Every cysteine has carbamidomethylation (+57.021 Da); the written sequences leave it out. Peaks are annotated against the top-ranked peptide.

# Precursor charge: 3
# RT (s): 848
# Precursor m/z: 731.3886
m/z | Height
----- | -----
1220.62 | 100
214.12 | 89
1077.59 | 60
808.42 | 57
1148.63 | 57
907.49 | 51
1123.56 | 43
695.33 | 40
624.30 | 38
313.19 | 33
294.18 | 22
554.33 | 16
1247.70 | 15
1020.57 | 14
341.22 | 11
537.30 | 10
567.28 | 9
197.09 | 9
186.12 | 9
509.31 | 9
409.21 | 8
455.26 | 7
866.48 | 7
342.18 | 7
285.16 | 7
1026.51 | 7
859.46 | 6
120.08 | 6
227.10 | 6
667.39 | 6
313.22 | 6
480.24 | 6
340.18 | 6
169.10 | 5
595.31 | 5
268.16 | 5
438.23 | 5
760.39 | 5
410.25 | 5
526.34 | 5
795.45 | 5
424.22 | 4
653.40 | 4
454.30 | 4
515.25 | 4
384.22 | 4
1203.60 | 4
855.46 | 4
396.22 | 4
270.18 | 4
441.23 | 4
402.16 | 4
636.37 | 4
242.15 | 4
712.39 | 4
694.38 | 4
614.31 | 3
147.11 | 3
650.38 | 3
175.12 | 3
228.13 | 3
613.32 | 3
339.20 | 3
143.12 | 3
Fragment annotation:
y1+ +R: 175.12
y5+: 667.39
y6+ +Q: 795.45
y7+ +A: 866.48
y8+ +C: 1026.51
y9+ +P: 1123.56
y10+ +P: 1220.62
b6+: 613.32
b7+ +V: 712.39
b8+ +F: 859.46
y10-NH3+: 1203.60
b6-H2O+: 595.31
b7-H2O+: 694.38
b11-H2O+: 1148.63
int(AQL): 313.19
int(PEL): 340.18
imm. F: 120.08
Suggested sequence: VPELSSVFLPPCAQLLHER
Confidence in the match: 0.99
Molecular formula: C99H158N26O28S; Calculated mass: 2191.1460 Da; Precursor error: -0.9 ppm; Backbone bonds with an ion: 10 of 18; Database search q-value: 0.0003; Stretches of unproven order: V1-S6, L15-E18

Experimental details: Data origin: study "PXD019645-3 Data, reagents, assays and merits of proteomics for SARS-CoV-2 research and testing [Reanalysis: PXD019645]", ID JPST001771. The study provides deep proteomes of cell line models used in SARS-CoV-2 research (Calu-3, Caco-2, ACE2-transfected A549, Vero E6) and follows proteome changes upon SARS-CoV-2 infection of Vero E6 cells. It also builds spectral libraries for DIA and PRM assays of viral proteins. Sample conditions: material: cells. The digest was prepared with trypsin. Acquired on Orbitrap Fusion Lumos.